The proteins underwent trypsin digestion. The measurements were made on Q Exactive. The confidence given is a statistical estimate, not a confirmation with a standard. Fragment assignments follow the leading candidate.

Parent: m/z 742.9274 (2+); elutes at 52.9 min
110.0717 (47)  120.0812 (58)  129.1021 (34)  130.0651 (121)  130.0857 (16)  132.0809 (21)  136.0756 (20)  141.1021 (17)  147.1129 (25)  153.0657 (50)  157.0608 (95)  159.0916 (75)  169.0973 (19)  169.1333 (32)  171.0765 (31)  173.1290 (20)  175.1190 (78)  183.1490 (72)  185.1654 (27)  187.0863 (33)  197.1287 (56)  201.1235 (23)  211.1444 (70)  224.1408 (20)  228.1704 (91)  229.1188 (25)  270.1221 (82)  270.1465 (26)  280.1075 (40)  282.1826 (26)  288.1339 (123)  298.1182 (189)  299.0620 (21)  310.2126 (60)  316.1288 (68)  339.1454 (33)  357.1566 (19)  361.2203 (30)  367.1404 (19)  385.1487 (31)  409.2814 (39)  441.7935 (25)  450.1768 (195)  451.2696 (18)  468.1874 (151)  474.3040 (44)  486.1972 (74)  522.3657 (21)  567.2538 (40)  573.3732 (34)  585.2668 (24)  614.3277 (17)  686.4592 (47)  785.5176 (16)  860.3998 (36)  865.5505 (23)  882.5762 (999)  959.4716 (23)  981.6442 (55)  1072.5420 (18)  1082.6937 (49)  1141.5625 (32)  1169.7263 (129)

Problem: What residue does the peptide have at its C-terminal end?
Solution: It is arginine (R).

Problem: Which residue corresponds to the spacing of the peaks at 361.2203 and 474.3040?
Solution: The spacing of 113.0837 matches leucine or isoleucine (L/I), whose residue mass is 113.0841.

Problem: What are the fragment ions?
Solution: 175.12 y1, 361.22 y3, 474.30 y4, 573.37 y5, 686.46 y6, 785.52 y7, 882.58 y8, 441.79 y8++, 981.64 y9, 1082.69 y10, 1169.73 y11, 316.13 b2, 865.55 y8-NH3, 298.12 b2-H2O, 385.15 b3-H2O, 486.20 b4-H2O, 585.27 b5-H2O, 288.13 a2, 169.13 int VP-CO, 173.13 int TV-CO, 197.13 int VP, 201.12 int TV, 310.21 int PVL, 409.28 int VPVL, 522.37 int PVLVL, 159.09 imm. W

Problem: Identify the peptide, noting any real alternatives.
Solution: EWSTVPVLVLSVR (almost certain, 99%)

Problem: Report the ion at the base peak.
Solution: The ion observed at m/z 882.5762 is y8. It represents the last 8 residues (PVLVLSVR), charge 1+.

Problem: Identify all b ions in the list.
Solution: b2.

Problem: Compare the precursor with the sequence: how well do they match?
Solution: By calculation the m/z is 742.9272, which means an error of +0.3 ppm.